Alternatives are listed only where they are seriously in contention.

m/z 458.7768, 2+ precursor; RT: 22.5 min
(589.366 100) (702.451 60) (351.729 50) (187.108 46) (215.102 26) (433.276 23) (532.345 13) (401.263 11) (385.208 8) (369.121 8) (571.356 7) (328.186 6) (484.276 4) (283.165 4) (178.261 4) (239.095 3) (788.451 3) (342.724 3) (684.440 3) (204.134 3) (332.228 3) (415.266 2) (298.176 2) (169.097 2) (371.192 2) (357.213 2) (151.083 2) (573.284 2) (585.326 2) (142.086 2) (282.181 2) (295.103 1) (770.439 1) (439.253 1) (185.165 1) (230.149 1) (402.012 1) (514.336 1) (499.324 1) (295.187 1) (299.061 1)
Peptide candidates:
1. DVIGVTKGK	0.99
Modifications: none
Molecular formula: C40H73N11O13
Monoisotopic mass: 915.5389 Da
Mass error: +0.1 ppm
Share of listed intensity explained: 90%
Backbone bonds with an ion: 8 of 8
Neutral mass: 915.539 Da
Order not fixed by the main ion series: none
Interpreted peaks: y2 at 204.134, y3 at 332.228, y4 at 433.276, y5 at 532.345, y6 at 589.366, y6++ at 295.187, y7 at 702.451, y7++ at 351.729, y8++ at 401.263, b2 at 215.102, b3 at 328.186, b4 at 385.208, b5 at 484.276, b6 at 585.326, b7++ at 357.213, b8 at 770.439, y4-H2O at 415.266, y5-H2O at 514.336, y6-H2O at 571.356, y7-H2O at 684.440, y7-H2O++ at 342.724, a2 at 187.108, internal TK at 230.149

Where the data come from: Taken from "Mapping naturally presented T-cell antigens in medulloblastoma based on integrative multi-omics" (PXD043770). Species sampled: Homo sapiens. Conditions of this sample: material: brain tumor tissue; clinical group: medulloblastoma; extract: HLA class I immunoprecipitation (W6/32). Digestion protocol: none (no protease). Instrument: Orbitrap Fusion Lumos, CID.